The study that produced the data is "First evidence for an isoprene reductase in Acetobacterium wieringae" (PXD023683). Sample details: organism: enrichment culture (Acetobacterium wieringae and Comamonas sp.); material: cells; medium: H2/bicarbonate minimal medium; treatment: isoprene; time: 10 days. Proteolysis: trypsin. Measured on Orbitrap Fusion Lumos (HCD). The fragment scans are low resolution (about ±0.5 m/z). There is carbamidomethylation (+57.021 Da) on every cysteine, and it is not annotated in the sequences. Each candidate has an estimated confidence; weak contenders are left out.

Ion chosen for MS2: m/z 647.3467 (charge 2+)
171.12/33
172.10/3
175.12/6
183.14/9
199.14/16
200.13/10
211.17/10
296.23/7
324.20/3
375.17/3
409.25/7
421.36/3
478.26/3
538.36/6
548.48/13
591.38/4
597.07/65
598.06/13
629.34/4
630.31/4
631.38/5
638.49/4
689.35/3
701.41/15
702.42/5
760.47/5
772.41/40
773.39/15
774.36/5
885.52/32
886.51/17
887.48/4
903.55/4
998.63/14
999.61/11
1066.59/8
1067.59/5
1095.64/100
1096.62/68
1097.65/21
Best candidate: TPPLIAYYAER (99%)
Chemical formula: C61H92N14O17 | Calculated monoisotopic mass: 1292.6765 Da | Intensity explained: 79% | Bonds covered: 9 of 10 | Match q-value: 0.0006 | Neutral mass: 1292.679 Da | Order not fixed by the main ion series: A9-E10
Fragment annotation: {"175.12": "y1", "375.17": "y3", "538.36": "y4", "701.41": "y5", "772.41": "y6", "885.52": "y7", "998.63": "y8", "1095.64": "y9", "548.48": "y9 2+", "597.07": "y10 2+", "199.14": "b2", "296.23": "b3", "409.25": "b4", "171.12": "a2", "638.49": "parent-H2O 2+", "702.42": "y5 isotope", "773.39": "y6 isotope", "886.51": "y7 isotope", "999.61": "y8 isotope", "1096.62": "y9 isotope"}